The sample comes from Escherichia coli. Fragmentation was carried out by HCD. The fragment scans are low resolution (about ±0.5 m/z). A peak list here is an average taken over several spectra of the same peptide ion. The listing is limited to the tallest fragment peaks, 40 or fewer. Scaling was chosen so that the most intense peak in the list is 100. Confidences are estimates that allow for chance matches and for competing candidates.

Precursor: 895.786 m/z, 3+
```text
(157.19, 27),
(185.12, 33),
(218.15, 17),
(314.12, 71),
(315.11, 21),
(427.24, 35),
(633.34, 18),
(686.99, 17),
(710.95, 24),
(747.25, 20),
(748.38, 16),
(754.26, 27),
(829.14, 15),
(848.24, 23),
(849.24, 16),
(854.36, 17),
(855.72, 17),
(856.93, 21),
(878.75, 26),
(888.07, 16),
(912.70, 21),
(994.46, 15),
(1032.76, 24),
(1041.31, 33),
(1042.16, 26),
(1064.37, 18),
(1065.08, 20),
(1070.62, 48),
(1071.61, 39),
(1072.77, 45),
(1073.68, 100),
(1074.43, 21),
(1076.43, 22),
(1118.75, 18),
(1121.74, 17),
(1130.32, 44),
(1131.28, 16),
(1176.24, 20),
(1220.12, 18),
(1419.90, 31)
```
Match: AIELLGTM[+15.9949]QGGYN[+0.9840]IHPLIDALDDAK (strong)
PTMs: oxidation on M8 and deamidation on N13; Formula: C118H189N29O40S; Calculated monoisotopic mass: 2684.3367 Da; Explained intensity: 44%; Bond coverage: 8 of 24; Protein: Aconitate hydratase B (acnB, P36683); Protein positions: 86-110; Species: Escherichia coli
Ions assigned: a2+ (157.19); b2+ (185.12); y2+ (218.15); b3+ (314.12); b4+ (427.24); y7+ (747.25); y16++ or b16++ (856.93); y18++ (994.46); y10+ (1070.62); y10+ M+1 (1071.61); y20++ (1073.68); y21++ (1130.32)